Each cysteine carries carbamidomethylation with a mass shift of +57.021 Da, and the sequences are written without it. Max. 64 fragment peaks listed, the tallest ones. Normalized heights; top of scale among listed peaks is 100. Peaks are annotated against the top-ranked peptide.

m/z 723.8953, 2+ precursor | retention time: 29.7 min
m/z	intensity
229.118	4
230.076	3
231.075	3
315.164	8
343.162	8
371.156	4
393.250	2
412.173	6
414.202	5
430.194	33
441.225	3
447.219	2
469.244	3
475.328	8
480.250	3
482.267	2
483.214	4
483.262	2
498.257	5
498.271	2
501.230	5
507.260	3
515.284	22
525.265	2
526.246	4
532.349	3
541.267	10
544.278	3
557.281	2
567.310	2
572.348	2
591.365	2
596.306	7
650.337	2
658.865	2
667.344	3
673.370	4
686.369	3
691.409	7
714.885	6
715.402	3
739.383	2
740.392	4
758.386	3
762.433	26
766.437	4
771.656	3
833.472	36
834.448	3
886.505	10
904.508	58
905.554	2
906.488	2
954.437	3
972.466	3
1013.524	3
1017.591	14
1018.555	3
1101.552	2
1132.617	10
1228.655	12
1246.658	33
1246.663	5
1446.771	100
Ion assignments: {"475.328": "y4", "691.409": "y6 +TD", "762.433": "y7 +A", "833.472": "y8 +A", "904.508": "y9 +A", "1017.591": "y10 +I", "1132.617": "y11 +D", "1246.663": "y12 +N", "315.164": "b3 +SIN", "430.194": "b4 +D", "972.466": "b10", "572.348": "y5-H2O", "886.505": "y9-H2O", "1228.655": "y12-H2O", "525.265": "b5-H2O", "526.246": "b5-NH3", "596.306": "b6-H2O", "667.344": "b7-H2O", "954.437": "b10-H2O", "714.885": "prec-H2O++", "1446.771": "prec", "229.118": "internal DI", "230.076": "internal ND", "343.162": "internal IND"}
Peptide: SINDIAAATDKLSK
Assignment confidence: 0.99
Other candidates: -
Elemental formula: C61H107N17O23
Bond coverage: 8 of 13
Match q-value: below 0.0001
Protein match: Chemoreceptor McpA (mcpA, Q00986)
Organism: Caulobacter vibrioides
Observed mass: 1445.776 Da

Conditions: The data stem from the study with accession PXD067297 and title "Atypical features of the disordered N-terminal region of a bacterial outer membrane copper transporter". Biological source: Caulobacter vibrioides NA1000. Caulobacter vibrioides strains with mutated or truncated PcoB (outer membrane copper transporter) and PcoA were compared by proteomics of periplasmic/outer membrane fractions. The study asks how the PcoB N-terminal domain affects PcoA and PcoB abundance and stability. Protein cleavage by trypsin. What were the spectra measured on? timsTOF Pro.